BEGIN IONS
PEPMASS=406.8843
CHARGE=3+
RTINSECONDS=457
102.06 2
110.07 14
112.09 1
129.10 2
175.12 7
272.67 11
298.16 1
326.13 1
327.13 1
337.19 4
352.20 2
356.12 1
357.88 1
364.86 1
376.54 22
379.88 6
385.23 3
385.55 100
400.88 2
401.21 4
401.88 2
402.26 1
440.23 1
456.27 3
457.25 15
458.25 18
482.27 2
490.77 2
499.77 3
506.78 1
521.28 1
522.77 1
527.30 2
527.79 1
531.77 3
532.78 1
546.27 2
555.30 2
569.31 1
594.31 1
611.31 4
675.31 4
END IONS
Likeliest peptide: M[Oxidation]RIEEAAARR
ID confidence: 0.99
PTMs: oxidation on M1
Calculated monoisotopic mass: 1217.6299 Da
Mass error: +1.0 ppm
Intensity explained: 67%
Cleavages seen: 6 of 9
Neutral mass: 1217.631 Da
Peak labels:
  102.06 immonium E
  112.09 immonium R-NH3
  175.12 y1
  272.67 y5^2
  337.19 y6^2
  357.88 y9^3
  385.23 y3-NH3
  385.55 precursor-CH4SO^3
  400.88 precursor-H2O^3
  401.21 precursor-NH3^3
  402.26 y3
  456.27 y4-NH3
  458.25 y8^2
  482.27 b4-CH4SO
  522.77 b9^2
  527.30 y5-NH3
  527.79 y9-NH3^2
  546.27 b4
  611.31 b5-CH4SO
  675.31 b5

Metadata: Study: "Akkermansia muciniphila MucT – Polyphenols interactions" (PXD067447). organism=Akkermansia muciniphila ATCC BAA-835. The sample: strain: MucT (ATCC BAA-835); material: cells; medium: basal medium; treatment: vehicle control; time: 21 h. Digestion: trypsin. Which instrument and fragmentation? Orbitrap Exploris 480 and HCD.